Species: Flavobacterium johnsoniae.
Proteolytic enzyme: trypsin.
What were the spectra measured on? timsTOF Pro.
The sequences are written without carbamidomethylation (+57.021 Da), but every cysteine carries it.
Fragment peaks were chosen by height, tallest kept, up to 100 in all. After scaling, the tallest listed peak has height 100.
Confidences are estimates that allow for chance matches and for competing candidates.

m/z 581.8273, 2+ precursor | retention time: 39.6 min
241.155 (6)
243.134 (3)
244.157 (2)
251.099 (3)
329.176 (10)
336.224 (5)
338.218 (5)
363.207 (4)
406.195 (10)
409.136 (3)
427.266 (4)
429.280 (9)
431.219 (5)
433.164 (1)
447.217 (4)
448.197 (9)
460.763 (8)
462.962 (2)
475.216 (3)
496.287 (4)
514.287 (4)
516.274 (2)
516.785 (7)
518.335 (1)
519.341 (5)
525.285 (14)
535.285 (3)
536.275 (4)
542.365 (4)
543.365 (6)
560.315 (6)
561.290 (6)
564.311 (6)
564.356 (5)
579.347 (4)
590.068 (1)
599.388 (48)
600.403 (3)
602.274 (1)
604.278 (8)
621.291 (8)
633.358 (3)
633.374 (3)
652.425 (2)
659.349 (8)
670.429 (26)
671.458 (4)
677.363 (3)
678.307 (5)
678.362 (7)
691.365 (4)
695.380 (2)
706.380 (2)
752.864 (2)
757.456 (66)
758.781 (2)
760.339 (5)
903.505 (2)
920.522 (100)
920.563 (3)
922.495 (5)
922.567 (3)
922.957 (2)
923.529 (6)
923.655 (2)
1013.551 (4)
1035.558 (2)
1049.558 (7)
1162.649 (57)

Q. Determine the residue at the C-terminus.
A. K = lysine.

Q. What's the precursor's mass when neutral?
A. Mass (neutral) 1161.640 Da, computed as (m/z − 1.00728) × 2.

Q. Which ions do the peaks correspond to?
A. 429.280 y4, 542.365 y5, 599.388 y6, 670.429 y7, 757.456 y8, 920.522 y9, 460.763 y9++, 1049.558 y10, 525.285 y10++, 243.134 b2, 406.195 b3, 621.291 b6, 903.505 y9-NH3, 516.274 y10-H2O++, 475.216 b4-H2O, 1162.649 prec

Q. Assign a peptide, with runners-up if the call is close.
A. LEYSAGLGKPK
Confidence: confident

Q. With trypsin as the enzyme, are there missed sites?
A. No.

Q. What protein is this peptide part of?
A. Biopolymer transporter ExbD (Fjoh_0491, A5FMP2), residues 124 to 134.

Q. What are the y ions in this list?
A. y4, y5, y6, y7, y8, y9 and y10.